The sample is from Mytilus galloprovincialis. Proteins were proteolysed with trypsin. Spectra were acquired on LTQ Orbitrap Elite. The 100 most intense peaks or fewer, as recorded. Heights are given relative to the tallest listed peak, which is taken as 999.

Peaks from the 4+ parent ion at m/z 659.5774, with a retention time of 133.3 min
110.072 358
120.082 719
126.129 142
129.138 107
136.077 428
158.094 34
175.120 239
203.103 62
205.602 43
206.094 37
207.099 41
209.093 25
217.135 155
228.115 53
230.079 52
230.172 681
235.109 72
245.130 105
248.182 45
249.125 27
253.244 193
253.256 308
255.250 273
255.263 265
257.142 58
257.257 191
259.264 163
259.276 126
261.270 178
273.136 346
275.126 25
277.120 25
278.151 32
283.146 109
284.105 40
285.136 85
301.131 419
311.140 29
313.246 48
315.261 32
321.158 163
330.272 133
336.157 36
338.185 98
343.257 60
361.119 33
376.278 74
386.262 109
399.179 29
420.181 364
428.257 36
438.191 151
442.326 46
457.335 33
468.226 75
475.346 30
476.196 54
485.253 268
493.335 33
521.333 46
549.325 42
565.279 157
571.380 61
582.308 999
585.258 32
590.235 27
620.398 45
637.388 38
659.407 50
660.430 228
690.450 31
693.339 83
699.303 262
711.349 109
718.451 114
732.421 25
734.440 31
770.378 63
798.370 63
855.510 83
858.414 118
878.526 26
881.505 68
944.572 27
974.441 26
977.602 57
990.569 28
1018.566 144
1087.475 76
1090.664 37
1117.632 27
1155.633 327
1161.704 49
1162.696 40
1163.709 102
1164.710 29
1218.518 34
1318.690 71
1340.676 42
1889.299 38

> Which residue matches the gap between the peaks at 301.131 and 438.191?
A gap of 137.060 fits histidine (H), residue mass 137.059.

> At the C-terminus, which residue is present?
The residue is arginine (R).

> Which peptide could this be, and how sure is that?
- HYHFNVK(+229.16)YVMNDFEPFYR (0.99)

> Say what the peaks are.
110.072 (Imm-H), 120.082 (Imm-F), 126.129 (reporter ion), 129.138 (reporter ion), 136.077 (Imm-Y), 158.094 (y1-NH3), 175.120 (y1), 217.135 (int. PF-CO), 230.079 (int. ND), 230.172 (cleaved tag), 245.130 (int. PF), 249.125 (int. FE-CO), 257.142 (int. HF-CO), 273.136 (a2), 277.120 (int. FE), 283.146 (y4-NH3 2+), 285.136 (int. HF), 301.131 (b2), 311.140 (int. FY), 321.158 (y2-NH3), 338.185 (y2), 361.119 (int. MND), 399.179 (int. HFN), 420.181 (b3-H2O), 438.191 (b3), 457.335 (int. VK(+229.16)), 468.226 (y3-NH3), 485.253 (y3), 493.335 (int. K(+229.16)Y-CO), 521.333 (int. K(+229.16)Y), 565.279 (y4-NH3), 571.380 (int. NVK(+229.16)), 582.308 (y4), 585.258 (b4), 620.398 (int. VK(+229.16)Y), 693.339 (y5-H2O), 699.303 (b5), 711.349 (y5), 718.451 (int. FNVK(+229.16)), 734.440 (int. NVK(+229.16)Y), 770.378 (a6), 798.370 (b6), 858.414 (y6), 1087.475 (y8), 1155.633 (b7), 1218.518 (y9), 1318.690 (b8)

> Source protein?
Vitellogenin (MGAL_10B083961, A0A8B6F3S5), residues 2142 to 2159.

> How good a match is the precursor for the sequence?
Error in ppm: +4.7 (calculated m/z 659.5743).